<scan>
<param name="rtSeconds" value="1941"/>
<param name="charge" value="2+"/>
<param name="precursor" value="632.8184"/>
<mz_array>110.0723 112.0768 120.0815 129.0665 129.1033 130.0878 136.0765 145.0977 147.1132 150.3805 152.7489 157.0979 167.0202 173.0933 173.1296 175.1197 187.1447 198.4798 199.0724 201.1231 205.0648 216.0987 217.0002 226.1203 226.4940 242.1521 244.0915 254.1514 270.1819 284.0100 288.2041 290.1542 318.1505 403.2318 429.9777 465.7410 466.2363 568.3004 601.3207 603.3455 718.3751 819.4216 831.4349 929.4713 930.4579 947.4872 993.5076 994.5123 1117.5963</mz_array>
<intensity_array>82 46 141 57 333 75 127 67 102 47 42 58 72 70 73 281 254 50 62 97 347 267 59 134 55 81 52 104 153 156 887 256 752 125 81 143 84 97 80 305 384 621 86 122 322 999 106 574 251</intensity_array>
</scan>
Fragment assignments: 175.1197 (y1), 288.2041 (y2), 403.2318 (y3), 603.3455 (y5), 718.3751 (y6), 819.4216 (y7), 947.4872 (y8), 1117.5963 (y10), 205.0648 (b2), 318.1505 (b3), 929.4713 (y8-H2O), 930.4579 (y8-NH3), 254.1514 (b3-CH4SO), 290.1542 (a3), 173.1296 (internal-SI-CO), 201.1231 (internal-SI), 242.1521 (internal-IQ)
Call: M[Oxidation]GIQTDSIDLR (99%)
Mods: oxidation on M1; Chemical formula: C51H89N15O20S; Theoretical neutral mass: 1263.6129 Da; Mass error: +7.4 ppm; Cleavages seen: 9 of 10; Protein: PIH1 domain-containing protein 2 (PIH1D2, Q8WWB5); Position in protein: 167-177

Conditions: The sample was obtained from Homo sapiens. The peptide ions were fragmented by HCD.